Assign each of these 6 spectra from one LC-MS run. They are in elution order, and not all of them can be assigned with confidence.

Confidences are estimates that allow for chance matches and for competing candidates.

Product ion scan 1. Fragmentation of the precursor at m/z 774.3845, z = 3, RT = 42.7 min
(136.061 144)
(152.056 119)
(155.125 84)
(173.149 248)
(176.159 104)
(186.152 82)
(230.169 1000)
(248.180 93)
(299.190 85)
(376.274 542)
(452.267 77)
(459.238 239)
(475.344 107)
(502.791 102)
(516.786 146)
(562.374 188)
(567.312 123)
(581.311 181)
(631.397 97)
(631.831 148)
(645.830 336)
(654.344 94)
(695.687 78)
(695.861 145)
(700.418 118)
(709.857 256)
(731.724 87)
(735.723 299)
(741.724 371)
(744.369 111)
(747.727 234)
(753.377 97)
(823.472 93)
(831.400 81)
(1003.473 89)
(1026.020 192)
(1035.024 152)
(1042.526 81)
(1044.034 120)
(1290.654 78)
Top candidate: (+229.16)-NDK(+229.16)SEEEQSSS(+79.97)SVK(+229.16) (confidence 75%); alternatively (+229.16)-NDK(+229.16)SEEEQS(+79.97)SSSVK(+229.16) (confidence 10%); alternatively (+229.16)-NDK(+229.16)SEEEQSS(+79.97)SSVK(+229.16) (confidence 10%)
Too few site-determining ions to place the modification firmly.
From protein: Heterogeneous nuclear ribonucleoproteins C1/C2 (HNRNPC, P07910)
Peak labels (top candidate): 230.169 = intact tag | 376.274 = y1 | 452.267 = b4^2 | 459.238 = b2 | 475.344 = y2 | 516.786 = b5^2 | 562.374 = y3 | 581.311 = b6^2 | 631.397 = y4-H3PO4 | 645.830 = b7^2 | 709.857 = b8^2 | 741.724 = precursor-H3PO4^3 | 744.369 = b9-H2O^2 | 753.377 = b9^2 | 831.400 = b11-H3PO4^2 | 1290.654 = b7

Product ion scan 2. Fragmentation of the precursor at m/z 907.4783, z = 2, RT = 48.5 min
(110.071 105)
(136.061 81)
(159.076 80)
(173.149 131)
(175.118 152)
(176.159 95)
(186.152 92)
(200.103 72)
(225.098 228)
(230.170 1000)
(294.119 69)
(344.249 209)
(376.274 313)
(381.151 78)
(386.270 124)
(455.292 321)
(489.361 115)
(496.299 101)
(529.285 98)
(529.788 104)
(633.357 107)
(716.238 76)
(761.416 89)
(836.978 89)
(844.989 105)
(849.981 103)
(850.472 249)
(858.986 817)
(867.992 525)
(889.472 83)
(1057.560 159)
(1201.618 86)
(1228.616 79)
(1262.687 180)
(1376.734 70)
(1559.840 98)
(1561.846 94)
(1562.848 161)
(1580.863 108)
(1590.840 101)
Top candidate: (+229.16)-RS(+79.97)PTSTGEAELK(+229.16) (confidence 70%); alternatively (+229.16)-RES(+79.97)QSVEEALK(+229.16) (confidence 5%); alternatively (+229.16)-RSPTS(+79.97)TGEAELK(+229.16) (confidence 5%)
Peak labels (top candidate): 230.170 = intact tag | 376.274 = y1 | 386.270 = b1 | 455.292 = b2-H3PO4 | 489.361 = y2

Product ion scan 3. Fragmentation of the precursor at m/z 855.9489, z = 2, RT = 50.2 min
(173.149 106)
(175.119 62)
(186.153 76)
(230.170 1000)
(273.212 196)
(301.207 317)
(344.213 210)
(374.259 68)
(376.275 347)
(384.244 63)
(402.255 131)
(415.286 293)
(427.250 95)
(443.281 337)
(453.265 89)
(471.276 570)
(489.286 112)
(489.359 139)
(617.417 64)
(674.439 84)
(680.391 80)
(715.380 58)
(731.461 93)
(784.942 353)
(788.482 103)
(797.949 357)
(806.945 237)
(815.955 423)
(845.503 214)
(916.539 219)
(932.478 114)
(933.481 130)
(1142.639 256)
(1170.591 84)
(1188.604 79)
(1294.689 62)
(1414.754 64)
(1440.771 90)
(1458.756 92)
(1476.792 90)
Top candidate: (+229.16)-ATS(+79.97)PEAGGGGGALK(+229.16) (confidence 99%)
From protein: Mitogen-activated protein kinase kinase kinase 1 (MAP3K1, Q13233)
Peak labels: 230.170 = intact tag | 273.212 = a1 | 301.207 = b1 | 374.259 = a2 | 376.275 = y1 | 384.244 = b2-H2O | 402.255 = b2 | 471.276 = b3-H3PO4 | 489.359 = y2 | 617.417 = y4 | 674.439 = y5 | 731.461 = y6 | 788.482 = y7 | 845.503 = y8 | 916.539 = y9 | 1142.639 = y11

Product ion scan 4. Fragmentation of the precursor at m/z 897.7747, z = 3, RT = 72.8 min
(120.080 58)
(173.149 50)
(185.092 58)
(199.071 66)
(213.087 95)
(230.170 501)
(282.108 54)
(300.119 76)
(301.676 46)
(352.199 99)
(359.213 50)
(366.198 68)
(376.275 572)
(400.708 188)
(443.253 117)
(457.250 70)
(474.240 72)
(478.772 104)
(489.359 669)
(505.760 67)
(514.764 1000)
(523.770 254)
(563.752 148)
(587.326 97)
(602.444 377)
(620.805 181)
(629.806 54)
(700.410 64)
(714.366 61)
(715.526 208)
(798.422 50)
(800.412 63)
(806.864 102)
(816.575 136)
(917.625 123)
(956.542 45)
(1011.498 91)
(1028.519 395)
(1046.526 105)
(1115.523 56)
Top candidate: (+229.16)-ERSES(+79.97)LDPDSSM(+15.99)DTTLILK(+229.16) (confidence 98%)
From protein: Centrosomal protein of 170 kDa (CEP170, Q5SW79)
Peak labels: 185.092 = internal DP-CO | 213.087 = internal DP | 230.170 = intact tag | 282.108 = internal PDS-H2O | 300.119 = internal PDS | 301.676 = b3^2 | 359.213 = b1 | 366.198 = b4^2 | 376.275 = y1 | 400.708 = b5-H3PO4^2 | 457.250 = b6-H3PO4^2 | 489.359 = y2 | 514.764 = b7-H3PO4^2 | 563.752 = b7^2 | 602.444 = y3 | 620.805 = b9-H3PO4^2 | 714.366 = b4-NH3 | 715.526 = y4 | 800.412 = b5-H3PO4 | 816.575 = y5 | 917.625 = y6 | 1028.519 = b7-H3PO4

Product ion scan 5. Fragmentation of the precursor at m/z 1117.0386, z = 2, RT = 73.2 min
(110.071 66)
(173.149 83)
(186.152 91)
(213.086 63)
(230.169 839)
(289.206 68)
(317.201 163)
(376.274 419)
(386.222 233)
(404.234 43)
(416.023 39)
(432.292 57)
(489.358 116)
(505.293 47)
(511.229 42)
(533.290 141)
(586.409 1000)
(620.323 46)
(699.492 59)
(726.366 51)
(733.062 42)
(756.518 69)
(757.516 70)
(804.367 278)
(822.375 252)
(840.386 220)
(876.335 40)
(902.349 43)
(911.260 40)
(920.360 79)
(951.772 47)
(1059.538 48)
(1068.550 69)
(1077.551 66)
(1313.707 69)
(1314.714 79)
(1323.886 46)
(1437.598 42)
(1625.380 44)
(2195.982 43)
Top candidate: (+229.16)-SSFS(+79.97)SDPDESEGIPLK(+229.16) (confidence 65%); alternatively (+229.16)-SS(+79.97)FSSDPDESEGIPLK(+229.16) (confidence 20%); alternatively (+229.16)-SSFSS(+79.97)DPDESEGIPLK(+229.16) (confidence 10%)
Too few site-determining ions to place the modification firmly.
From protein: Isoform Short of Proliferation marker protein Ki-67 (MKI67, P46013-2)
Peak labels (top candidate): 213.086 = internal DP | 230.169 = intact tag | 289.206 = a1 | 317.201 = b1 | 376.274 = y1 | 386.222 = b2-H2O | 404.234 = b2 | 489.358 = y2 | 533.290 = b3-H2O | 586.409 = y3 | 620.323 = b4-H3PO4 | 699.492 = y4 | 756.518 = y5 | 822.375 = b6-H3PO4 | 902.349 = b6-H2O | 920.360 = b6 | 1313.707 = y10 | 1314.714 = y10 iso1

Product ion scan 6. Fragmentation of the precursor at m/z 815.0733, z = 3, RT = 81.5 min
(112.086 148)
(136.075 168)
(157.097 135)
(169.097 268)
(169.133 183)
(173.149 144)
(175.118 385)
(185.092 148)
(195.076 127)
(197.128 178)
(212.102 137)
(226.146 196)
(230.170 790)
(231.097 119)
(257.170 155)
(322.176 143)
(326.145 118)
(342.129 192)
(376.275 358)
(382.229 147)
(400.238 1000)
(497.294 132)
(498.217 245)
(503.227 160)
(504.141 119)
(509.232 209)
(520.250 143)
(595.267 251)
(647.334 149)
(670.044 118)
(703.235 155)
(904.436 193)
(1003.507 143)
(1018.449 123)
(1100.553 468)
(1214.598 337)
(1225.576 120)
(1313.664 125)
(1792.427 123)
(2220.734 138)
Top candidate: (+229.16)-ST(+79.97)PPPNNLVNPVQELETER (confidence 70%); alternatively (+229.16)-S(+79.97)TPPPNNLVNPVQELETER (confidence 30%)
Too few site-determining ions to place the modification firmly.
From protein: EH domain-binding protein 1 (EHBP1, Q8NDI1)
Peak labels (top candidate): 112.086 = immonium R-NH3 | 175.118 = y1 | 230.170 = intact tag | 326.145 = internal PNN | 400.238 = b2-H3PO4 | 497.294 = b3-H3PO4 | 498.217 = b2 | 520.250 = internal PPPNN | 595.267 = b3 | 647.334 = y5 | 904.436 = y7 | 1003.507 = y8 | 1100.553 = y9 | 1214.598 = y10 | 1313.664 = y11

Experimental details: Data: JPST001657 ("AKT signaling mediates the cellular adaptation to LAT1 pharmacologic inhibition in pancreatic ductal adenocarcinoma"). Organism(s): Homo sapiens. Enzymatic digestion was performed using trypsin. For these measurements the instrument was Q Exactive.